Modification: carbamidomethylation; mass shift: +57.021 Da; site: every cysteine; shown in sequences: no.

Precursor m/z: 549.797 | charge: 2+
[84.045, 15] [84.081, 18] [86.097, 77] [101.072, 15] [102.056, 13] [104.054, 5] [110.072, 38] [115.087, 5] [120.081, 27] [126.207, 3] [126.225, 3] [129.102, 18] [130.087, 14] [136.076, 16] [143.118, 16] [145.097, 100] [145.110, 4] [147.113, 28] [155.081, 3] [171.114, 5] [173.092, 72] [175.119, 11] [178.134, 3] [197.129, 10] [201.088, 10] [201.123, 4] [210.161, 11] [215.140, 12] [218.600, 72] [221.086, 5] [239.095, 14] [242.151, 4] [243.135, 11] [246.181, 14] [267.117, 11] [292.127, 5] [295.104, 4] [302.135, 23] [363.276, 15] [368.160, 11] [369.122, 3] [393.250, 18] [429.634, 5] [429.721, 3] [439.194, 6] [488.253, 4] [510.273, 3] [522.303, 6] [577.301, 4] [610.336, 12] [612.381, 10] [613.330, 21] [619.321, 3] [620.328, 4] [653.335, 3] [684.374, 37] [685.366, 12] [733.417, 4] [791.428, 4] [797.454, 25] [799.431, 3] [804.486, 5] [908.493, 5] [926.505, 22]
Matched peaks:
mz,ion
84.045,imm(E-H2O)
84.081,imm(K-NH3)
86.097,imm(L/I)
102.056,imm(E)
120.081,imm(F)
129.102,y1-H2O
130.087,y1-NH3
136.076,imm(Y)
145.097,a2
147.113,y1
155.081,b2-H2O
173.092,b2
201.088,internal AE
215.140,internal EL-CO
242.151,internal LAG
243.135,internal EL
246.181,y2
302.135,b3
368.160,internal GYF
393.250,y3
613.330,y5
684.374,y6
797.454,y7
908.493,y8-H2O
926.505,y8
Top hit: TAELAGYFVK (firm, 99%)
Modified residues: none
Elemental formula: C52H79N11O15
Calculated monoisotopic mass: 1097.5757 Da
Intensity explained: 63%
Cleavages seen: 7 of 9
Observed mass: 1097.579 Da

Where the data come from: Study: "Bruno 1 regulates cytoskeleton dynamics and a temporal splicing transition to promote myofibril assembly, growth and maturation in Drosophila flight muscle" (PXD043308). The origin of the sample is Drosophila melanogaster. Sample details: material: flight muscle. The protease used was trypsin. Setup: Q Exactive HF, HCD.